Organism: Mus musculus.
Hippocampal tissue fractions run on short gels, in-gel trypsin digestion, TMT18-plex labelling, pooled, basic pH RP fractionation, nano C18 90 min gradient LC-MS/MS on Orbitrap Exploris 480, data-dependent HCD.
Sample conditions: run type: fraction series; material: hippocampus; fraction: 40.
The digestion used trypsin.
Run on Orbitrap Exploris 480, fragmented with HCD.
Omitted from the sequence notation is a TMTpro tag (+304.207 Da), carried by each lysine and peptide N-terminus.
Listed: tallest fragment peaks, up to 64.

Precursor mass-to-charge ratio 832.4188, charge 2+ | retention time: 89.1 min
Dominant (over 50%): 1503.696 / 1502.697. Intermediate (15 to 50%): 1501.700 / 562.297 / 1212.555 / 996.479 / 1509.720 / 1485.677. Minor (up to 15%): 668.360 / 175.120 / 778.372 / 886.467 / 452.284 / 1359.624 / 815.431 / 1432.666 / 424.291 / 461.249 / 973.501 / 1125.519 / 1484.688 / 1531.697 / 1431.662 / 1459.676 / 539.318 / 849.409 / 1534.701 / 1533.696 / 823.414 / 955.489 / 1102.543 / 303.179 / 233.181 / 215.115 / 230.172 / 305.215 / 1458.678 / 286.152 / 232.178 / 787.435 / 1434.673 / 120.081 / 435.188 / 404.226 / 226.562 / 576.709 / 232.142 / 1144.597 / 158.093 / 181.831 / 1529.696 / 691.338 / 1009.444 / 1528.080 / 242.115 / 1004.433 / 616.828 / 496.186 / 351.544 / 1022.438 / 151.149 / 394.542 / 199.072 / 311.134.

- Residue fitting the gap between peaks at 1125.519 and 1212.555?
  Observed 87.036, residue mass 87.032, matched to serine (S).

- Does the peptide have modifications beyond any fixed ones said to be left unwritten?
  Modifications to report: none.

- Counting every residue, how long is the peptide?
  The peptide has 13 residues.

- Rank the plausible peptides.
    FSEFASETGTAGR: 0.99

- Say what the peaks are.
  [(120.081, "imm F"), (158.093, "y1-NH3"), (175.120, "y1"), (215.115, "y2-NH3"), (232.142, "y2"), (286.152, "y3-NH3"), (303.179, "y3"), (305.215, "cleaved tag"), (404.226, "y4"), (424.291, "a1"), (435.188, "internal SEFA"), (452.284, "b1"), (461.249, "y5"), (539.318, "b2"), (562.297, "y6"), (668.360, "b3"), (691.338, "y7"), (778.372, "y8"), (787.435, "a4"), (815.431, "b4"), (823.414, "parent-H2O²⁺"), (849.409, "y9"), (886.467, "b5"), (955.489, "b6-H2O"), (973.501, "b6"), (996.479, "y10"), (1102.543, "b7"), (1125.519, "y11"), (1212.555, "y12")]

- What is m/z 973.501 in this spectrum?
  The peak at m/z 973.501 belongs to b6, i.e. the first 6 residues (FSEFAS), charge 1+.

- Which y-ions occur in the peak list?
  y1, y2, y3, y4, y5, y6, y7, y8, y9, y10, y11 and y12.